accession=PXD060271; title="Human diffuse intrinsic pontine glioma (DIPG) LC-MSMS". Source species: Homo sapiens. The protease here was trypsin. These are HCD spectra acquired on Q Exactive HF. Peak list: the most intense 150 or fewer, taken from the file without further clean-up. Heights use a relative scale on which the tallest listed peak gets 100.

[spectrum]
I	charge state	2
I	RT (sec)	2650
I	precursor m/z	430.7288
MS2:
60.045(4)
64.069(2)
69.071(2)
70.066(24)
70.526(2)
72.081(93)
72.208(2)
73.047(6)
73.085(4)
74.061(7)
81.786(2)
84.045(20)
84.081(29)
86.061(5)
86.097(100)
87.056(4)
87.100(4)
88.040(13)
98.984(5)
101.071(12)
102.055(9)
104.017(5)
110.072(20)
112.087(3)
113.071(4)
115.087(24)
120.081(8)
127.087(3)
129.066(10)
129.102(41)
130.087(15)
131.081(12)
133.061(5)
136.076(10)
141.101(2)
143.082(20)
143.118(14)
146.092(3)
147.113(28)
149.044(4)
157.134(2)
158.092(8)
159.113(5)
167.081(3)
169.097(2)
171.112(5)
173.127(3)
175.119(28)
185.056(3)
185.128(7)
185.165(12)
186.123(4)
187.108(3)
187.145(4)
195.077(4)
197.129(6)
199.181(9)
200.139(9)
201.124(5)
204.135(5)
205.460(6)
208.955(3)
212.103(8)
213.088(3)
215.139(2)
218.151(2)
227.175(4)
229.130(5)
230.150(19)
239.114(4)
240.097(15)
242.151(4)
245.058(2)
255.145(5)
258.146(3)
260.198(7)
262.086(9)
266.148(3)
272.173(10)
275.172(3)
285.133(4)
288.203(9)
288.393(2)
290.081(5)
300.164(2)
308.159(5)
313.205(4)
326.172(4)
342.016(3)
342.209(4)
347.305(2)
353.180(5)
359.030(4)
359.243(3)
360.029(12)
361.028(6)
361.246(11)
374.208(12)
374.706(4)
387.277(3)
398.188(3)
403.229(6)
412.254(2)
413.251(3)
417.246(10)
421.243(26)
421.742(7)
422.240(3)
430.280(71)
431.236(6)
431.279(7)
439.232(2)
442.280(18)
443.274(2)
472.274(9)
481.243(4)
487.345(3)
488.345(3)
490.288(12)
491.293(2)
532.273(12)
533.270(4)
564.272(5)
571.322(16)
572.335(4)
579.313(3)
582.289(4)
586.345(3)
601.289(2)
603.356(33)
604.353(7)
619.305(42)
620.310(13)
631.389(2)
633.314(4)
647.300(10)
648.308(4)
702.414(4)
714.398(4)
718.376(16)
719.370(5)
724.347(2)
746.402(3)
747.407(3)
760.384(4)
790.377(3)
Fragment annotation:
60.045	imm. S
72.081	imm. V
73.085	imm. V isotope
84.045	imm. E-H2O
86.097	imm. L/I
87.100	imm. L/I isotope
88.040	imm. D
102.055	imm. E
112.087	imm. R-NH3
115.087	a2
143.082	b2
158.092	y1-NH3
175.119	y1
242.151	b3
258.146	int AVS
288.203	y2
417.246	y3
532.273	y4
601.289	y5-H2O
619.305	y5
620.310	y5 isotope
718.376	y6
Peptide call: AAVSDELR [confident]
Elemental formula: C35H61N11O14; Calculated mass: 859.4399 Da; Mass error: +3.6 ppm; Intensity explained: 33%; Backbone bonds with an ion: 6 of 7; Residues whose order the peaks leave open: none